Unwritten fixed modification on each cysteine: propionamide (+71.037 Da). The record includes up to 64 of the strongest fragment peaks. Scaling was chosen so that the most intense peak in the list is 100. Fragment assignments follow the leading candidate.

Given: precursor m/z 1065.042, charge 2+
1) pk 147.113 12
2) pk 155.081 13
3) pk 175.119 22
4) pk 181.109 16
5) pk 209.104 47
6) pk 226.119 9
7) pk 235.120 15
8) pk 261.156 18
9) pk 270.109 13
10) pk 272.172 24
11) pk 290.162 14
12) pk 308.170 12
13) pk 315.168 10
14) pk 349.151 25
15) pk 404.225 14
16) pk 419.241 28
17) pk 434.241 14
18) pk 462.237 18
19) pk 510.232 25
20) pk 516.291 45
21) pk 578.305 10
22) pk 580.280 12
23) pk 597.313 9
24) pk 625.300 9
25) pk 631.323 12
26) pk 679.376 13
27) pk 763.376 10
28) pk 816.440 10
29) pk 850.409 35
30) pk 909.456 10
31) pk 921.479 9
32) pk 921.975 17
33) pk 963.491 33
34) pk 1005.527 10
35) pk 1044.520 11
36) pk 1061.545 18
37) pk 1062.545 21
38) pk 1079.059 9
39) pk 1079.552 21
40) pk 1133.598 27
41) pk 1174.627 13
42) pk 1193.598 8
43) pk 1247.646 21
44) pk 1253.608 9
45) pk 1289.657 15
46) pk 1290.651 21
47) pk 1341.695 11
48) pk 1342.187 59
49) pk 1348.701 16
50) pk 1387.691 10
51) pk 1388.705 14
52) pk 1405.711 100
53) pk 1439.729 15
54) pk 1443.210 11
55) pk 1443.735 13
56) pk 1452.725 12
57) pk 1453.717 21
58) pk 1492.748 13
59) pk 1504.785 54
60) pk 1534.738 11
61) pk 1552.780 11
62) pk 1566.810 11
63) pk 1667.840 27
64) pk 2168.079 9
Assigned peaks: 175.119 y1 +R, 272.172 y2 +P, 419.241 y3 +F, 763.376 y6 +TQD, 850.409 y7 +S, 963.491 y8 +I, 1133.598 y10 +GI, 1247.646 y11 +N, 1348.701 y12 +T, 1405.711 y13 +G, 1504.785 y14 +V, 1667.840 y15 +Y, 349.151 b3 +FSN, 462.237 b4 +L, 625.300 b5 +Y, 1387.691 y13-18, 434.241 a4, 315.168 int(SNL), 1388.705 y13-18 iso1
Proposed sequence: FSNLYVGTNGIISTQDFPR
Posterior probability: 0.99
Modified residues: none
Chemical formula: C96H145N25O30
Theoretical neutral mass: 2128.0589 Da
Bonds covered: 13 of 18
Source protein: Nidogen-2 (NID2, Q14112)

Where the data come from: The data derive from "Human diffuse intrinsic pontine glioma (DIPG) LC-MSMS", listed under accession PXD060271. The sample was sourced from Homo sapiens. The digestion used trypsin. Setup: Q Exactive HF, HCD.